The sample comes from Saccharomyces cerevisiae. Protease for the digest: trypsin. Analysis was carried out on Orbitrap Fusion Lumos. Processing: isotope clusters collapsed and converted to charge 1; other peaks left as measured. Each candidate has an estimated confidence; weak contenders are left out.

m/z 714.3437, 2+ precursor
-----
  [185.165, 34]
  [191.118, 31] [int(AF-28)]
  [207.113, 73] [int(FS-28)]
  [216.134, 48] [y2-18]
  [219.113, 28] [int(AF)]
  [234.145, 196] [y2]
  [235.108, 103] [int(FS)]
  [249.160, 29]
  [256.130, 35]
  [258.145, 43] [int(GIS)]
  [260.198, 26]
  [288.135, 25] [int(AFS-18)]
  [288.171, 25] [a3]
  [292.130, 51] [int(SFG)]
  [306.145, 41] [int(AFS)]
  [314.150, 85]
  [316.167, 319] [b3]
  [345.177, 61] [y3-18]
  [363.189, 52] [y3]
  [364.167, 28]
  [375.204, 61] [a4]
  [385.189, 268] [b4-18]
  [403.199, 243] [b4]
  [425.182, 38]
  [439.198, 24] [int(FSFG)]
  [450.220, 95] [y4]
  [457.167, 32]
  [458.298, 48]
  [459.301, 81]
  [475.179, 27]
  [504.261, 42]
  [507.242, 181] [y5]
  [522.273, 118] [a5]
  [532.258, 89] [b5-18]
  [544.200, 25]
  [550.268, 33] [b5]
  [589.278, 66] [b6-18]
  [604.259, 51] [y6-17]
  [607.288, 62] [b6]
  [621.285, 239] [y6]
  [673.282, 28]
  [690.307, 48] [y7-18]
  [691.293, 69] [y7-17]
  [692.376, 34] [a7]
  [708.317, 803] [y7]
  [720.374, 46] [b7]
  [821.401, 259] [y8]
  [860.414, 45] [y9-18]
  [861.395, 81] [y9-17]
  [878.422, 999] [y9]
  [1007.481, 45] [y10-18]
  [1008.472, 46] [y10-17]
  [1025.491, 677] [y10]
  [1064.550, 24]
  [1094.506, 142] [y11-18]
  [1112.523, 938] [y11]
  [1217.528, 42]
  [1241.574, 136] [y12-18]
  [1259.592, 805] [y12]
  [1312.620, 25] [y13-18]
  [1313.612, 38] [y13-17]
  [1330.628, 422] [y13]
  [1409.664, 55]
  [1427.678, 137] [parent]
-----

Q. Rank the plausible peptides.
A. {"PAFSFGISNGSESK": "secure, 99%"}

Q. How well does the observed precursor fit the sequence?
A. We calculate m/z 714.3437, so the error is 0.0 ppm.

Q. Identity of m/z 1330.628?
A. The ion y13 accounts for m/z 1330.628: the last 13 residues (AFSFGISNGSESK), charge 1+.

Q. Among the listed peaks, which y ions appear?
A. y2, y3, y4, y5, y6, y7, y8, y9, y10, y11, y12 and y13.

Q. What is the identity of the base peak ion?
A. Ion y9 is the peak at m/z 878.422: the last 9 residues (GISNGSESK), charge 1+.